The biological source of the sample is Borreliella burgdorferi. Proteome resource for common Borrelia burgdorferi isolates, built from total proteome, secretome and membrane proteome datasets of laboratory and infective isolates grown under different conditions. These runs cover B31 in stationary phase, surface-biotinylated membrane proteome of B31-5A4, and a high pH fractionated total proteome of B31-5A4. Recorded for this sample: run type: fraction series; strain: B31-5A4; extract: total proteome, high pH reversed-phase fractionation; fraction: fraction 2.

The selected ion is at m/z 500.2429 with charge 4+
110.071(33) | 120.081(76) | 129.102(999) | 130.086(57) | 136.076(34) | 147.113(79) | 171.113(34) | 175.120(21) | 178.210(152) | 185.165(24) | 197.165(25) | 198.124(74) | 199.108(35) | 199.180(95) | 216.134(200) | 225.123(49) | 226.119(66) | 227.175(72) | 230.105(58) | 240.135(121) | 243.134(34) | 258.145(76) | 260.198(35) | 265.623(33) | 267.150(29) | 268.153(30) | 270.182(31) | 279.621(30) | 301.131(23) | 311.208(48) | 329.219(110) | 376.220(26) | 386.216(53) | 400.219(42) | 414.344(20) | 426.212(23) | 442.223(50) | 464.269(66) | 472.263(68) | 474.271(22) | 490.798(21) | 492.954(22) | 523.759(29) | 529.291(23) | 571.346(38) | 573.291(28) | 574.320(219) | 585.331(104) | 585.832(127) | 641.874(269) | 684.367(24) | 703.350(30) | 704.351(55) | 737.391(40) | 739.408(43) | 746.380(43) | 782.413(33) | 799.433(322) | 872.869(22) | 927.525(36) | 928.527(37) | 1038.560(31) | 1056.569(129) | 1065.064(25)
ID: no confident match
Neutral mass: 1996.942 Da